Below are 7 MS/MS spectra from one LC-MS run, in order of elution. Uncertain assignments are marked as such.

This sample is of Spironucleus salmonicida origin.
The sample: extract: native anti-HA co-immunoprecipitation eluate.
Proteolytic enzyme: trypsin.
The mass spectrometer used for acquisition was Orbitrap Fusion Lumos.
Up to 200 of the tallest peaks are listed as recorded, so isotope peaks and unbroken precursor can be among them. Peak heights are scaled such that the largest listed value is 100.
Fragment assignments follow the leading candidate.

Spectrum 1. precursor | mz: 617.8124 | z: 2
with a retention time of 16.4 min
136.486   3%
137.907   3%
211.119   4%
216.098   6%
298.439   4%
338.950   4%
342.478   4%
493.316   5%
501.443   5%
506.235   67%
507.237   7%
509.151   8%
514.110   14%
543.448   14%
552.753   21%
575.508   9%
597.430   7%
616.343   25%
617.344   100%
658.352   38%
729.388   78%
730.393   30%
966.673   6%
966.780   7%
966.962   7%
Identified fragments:
mz,ion
211.12,b2-NH3
506.24,b4
507.24,b4 isotope
729.39,y6
730.39,y6 isotope
Best candidate: ARYDPVEQTR [60%]

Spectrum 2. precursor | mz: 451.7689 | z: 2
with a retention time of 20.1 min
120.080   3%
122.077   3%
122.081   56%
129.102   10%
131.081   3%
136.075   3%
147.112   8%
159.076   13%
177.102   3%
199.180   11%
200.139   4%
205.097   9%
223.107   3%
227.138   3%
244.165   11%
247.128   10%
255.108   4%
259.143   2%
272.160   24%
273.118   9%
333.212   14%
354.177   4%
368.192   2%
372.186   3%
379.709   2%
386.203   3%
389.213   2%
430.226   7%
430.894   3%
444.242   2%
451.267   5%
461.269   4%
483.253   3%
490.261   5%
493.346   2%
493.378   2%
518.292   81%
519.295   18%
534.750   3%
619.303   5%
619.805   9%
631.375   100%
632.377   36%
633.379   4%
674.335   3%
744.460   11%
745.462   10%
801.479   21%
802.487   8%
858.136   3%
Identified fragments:
mz,ion
129.10,y1-H2O
131.08,a2
147.11,y1
159.08,b2
244.17,a3
255.11,int. GQS-H2O
272.16,b3
273.12,int. GQS
333.21,y3
372.19,int. GQSV
386.20,int. IGQS
444.24,y4-NH3
461.27,y4
518.29,y5
519.30,y5 isotope
631.38,y6
632.38,y6 isotope
633.38,y6 2nd isotope
744.46,y7
745.46,y7 isotope
801.48,y8
802.49,y8 isotope
Best candidate: TGIIGQSVK [99%]
Cleavages seen: 7 of 8
Stretches of unproven order: S7-V8

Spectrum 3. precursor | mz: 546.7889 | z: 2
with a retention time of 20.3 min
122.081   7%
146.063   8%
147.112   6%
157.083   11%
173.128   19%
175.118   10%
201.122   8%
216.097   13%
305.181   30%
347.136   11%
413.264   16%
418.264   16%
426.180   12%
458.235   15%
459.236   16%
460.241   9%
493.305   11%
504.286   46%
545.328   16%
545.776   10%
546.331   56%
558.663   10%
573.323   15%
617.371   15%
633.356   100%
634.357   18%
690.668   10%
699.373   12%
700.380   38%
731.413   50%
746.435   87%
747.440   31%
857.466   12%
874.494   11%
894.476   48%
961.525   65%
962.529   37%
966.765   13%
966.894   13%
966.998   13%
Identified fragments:
mz,ion
147.11,y1
201.12,y2-NH3
216.10,int. SQ
305.18,y3
347.14,b3
418.26,y4
633.36,y6
634.36,y6 isotope
746.44,y7
747.44,y7 isotope
857.47,y8-NH3
874.49,y8
961.53,y9
962.53,y9 isotope
Best candidate: MSQLSQISAK [99%]
Cleavages seen: 7 of 9
Stretches of unproven order: S5-Q6, S8-A9

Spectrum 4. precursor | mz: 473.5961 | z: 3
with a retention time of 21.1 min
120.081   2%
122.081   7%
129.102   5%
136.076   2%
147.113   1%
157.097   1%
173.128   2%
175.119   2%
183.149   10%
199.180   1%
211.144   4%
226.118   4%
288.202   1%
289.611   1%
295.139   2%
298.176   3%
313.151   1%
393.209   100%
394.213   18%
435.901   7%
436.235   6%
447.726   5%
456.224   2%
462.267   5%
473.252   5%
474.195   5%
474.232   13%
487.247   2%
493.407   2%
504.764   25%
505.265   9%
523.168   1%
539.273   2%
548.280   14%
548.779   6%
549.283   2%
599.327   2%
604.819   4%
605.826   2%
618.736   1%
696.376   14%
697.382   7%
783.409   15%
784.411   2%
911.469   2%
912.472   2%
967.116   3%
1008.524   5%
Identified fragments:
mz,ion
175.12,y1
183.15,a2
211.14,b2
226.12,int. PQ
288.20,y2
295.14,int. SPQ-H2O
298.18,int. PLS
313.15,int. SPQ
435.90,y12+++
436.24,y12+++ isotope
447.73,y8-NH3++
462.27,y4
504.76,y9++
505.27,y9++ isotope
539.27,y10-H2O++
548.28,y10++
548.78,y10++ isotope
549.28,y10++ 2nd isotope
599.33,y5
604.82,y11++
696.38,y6
697.38,y6 isotope
783.41,y7
784.41,y7 isotope
911.47,y8
912.47,y8 isotope
1008.52,y9
Best candidate: IPLSPQSPHSSLR [99%]
Cleavages seen: 11 of 12
Stretches of unproven order: none

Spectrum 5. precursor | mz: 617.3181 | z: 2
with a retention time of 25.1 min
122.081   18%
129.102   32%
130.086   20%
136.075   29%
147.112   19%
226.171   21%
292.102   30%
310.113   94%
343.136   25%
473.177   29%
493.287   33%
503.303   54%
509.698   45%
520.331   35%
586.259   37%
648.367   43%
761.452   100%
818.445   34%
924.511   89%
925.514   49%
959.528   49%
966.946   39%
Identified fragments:
mz,ion
129.10,y1-H2O
130.09,y1-NH3
136.08,imm. Y
147.11,y1
292.10,b3-H2O
310.11,b3
473.18,b4
586.26,b5
648.37,y6
761.45,y7
924.51,y8
925.51,y8 isotope
Best candidate: DGHYIFPSAVK [90%]
Cleavages seen: 4 of 10
Stretches of unproven order: D1-H3, F6-V10

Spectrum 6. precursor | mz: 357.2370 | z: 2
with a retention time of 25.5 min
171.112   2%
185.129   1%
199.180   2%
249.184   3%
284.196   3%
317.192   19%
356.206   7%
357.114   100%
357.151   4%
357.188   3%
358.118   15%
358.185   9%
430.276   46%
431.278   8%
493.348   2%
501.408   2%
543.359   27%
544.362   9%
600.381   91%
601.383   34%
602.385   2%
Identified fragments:
mz,ion
171.11,b2
185.13,int. LA
284.20,b3
317.19,y3
430.28,y4
431.28,y4 isotope
543.36,y5
544.36,y5 isotope
600.38,y6
601.38,y6 isotope
602.39,y6 2nd isotope
Best candidate: LGLLAAR [98%]
Cleavages seen: 4 of 6
Stretches of unproven order: A5-R7

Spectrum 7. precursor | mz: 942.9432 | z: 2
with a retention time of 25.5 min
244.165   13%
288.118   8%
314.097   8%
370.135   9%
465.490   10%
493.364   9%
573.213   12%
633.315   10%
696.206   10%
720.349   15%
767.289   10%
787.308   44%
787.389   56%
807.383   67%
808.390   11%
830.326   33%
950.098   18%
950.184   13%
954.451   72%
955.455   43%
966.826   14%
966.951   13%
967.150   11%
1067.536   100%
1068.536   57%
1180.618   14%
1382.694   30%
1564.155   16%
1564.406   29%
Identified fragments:
mz,ion
244.17,y2
288.12,b3
573.21,b6-H2O
633.32,y7
720.35,y8
807.38,y9
808.39,y9 isotope
954.45,y10
955.46,y10 isotope
1067.54,y11
1068.54,y11 isotope
1180.62,y12
Best candidate: TADDTSNILFSSGTSGSPK [90%]
Cleavages seen: 8 of 18
Stretches of unproven order: T1-D3, D4-N7, G13-S17, P18-K19